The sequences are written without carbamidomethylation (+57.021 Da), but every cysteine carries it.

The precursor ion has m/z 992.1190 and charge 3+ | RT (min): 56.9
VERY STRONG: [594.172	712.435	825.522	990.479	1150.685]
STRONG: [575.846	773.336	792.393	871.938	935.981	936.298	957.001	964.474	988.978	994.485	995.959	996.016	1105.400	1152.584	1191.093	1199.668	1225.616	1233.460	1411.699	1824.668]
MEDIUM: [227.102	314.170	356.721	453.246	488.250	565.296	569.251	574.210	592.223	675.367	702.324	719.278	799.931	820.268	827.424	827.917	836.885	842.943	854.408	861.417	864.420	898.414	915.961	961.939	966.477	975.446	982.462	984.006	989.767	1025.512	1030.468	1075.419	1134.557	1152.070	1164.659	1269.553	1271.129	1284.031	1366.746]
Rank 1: M(+15.99)EDSDPEDGIQGSSGSTDPEVLPQNLLK
Reliability: 0.90
Mods: oxidation on M1
Formula: C122H196N32O52S
Precursor error: -1.5 ppm
Bond coverage: 8 of 27
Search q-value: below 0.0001
Measured neutral mass: 2973.335 Da
Ion assignments:
* 356.72 = y(6)++
* 453.25 = internal-LPQN
* 575.85 = y(10)++
* 594.17 = b(5)
* 675.37 = y(12)-NH3++
* 712.44 = y(6)
* 820.27 = b(7)
* 825.52 = y(7)
* 842.94 = y(16)++
* 1105.40 = b(10)
* 1150.69 = y(10)
* 1191.09 = y(23)++
* 1233.46 = b(11)
* 1824.67 = b(18)

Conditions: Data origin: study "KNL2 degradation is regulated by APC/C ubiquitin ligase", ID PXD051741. Sample: Arabidopsis thaliana. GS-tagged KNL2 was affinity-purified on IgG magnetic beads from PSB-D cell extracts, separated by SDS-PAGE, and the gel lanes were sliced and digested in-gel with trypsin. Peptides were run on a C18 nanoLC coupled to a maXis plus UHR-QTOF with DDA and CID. Recorded for this sample: extract: IgG bead affinity purification, in-gel tryptic digest. Proteolysis: trypsin. Data acquired on maXis.